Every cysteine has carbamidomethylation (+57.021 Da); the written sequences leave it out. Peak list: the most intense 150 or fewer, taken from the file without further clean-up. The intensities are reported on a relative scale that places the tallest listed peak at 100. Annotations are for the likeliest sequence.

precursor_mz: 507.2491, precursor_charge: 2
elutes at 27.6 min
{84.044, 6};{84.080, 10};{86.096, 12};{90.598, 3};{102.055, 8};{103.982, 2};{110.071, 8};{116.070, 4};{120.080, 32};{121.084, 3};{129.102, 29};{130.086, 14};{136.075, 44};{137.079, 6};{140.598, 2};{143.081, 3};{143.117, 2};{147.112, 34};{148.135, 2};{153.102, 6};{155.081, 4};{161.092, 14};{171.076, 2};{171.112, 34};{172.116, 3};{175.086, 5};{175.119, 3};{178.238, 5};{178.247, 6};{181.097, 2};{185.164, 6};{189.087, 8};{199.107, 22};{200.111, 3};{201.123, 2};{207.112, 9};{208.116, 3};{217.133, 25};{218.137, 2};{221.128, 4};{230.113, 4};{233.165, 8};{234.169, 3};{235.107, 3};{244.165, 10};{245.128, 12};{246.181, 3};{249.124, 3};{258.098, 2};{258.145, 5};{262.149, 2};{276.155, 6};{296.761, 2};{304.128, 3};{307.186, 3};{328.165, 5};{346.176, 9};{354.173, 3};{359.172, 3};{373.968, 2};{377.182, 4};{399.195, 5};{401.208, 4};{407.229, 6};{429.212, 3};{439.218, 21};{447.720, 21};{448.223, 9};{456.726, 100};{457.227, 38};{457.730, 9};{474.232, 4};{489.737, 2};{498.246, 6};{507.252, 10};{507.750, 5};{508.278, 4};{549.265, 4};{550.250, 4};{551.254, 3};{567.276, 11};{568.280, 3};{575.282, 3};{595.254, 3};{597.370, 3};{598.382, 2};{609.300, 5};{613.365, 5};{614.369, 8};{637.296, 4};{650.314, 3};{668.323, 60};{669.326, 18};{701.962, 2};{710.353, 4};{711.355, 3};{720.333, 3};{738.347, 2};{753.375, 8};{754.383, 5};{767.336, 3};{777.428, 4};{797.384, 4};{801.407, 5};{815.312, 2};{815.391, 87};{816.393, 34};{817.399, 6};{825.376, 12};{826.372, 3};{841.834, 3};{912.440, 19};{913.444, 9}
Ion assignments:
y1 +K: 147.112
y2 +E: 276.155
y3 +Y: 439.218
y4 +Q: 567.276
y5 +T: 668.323
y6 +F: 815.391
y7 +P: 912.440
y7++: 456.726
b2 +TP: 199.107
b3 +F: 346.176
b5 +TQ: 575.282
b6 +Y: 738.347
y1-H2O: 129.102
y1-NH3: 130.086
y2-H2O: 258.145
y4-H2O: 549.265
y4-NH3: 550.250
y5-H2O: 650.314
y6-H2O: 797.384
y6-H2O++: 399.195
y7-H2O++: 447.720
b2-H2O: 181.097
b3-H2O: 328.165
b4-H2O: 429.212
b6-H2O: 720.333
a2: 171.112
a6: 710.353
precursor-H2O++: 498.246
precursor++: 507.252
internal-PF-CO: 217.133
internal-FT-CO: 221.128
internal-TQ: 230.113
internal-PF: 245.128
internal-FT: 249.124
internal-FTQ-H2O: 359.172
internal-FTQ: 377.182
internal-PFTQ: 474.232
internal-PFTQY: 637.296
immonium E-H2O: 84.044
immonium K-NH3: 84.080
immonium E: 102.055
immonium F: 120.080
immonium Y: 136.075
immonium F iso1: 121.084
immonium Y iso1: 137.079
a2 iso1: 172.116
b2 iso1: 200.111
internal-PF-CO iso1: 218.137
y7-H2O++ iso1: 448.223
y7++ iso1: 457.227
y7++ iso2: 457.730
precursor++ iso1: 507.750
y4-NH3 iso1: 551.254
y4 iso1: 568.280
y5 iso1: 669.326
a6 iso1: 711.355
y6 iso1: 816.393
y6 iso2: 817.399
y7 iso1: 913.444
Sequence: TPFTQYEK (0.99)
Chemical formula: C47H68N10O15; Theoretical neutral mass: 1012.4866 Da; Mass error: -2.9 ppm; Explained intensity: 77%; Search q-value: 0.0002; Residues whose order the peaks leave open: none

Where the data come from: Species of origin: Prevotella intermedia ATCC 25611 = DSM 20706. Recorded for this sample: strain: ATCC 25611; medium: brain-heart infusion and tryptic soy broth with hemin, vitamin K and cysteine; time: 24 h growth. The proteins had been digested by trypsin. The mass spectrometer used was Orbitrap Fusion Lumos, with HCD as the fragmentation method.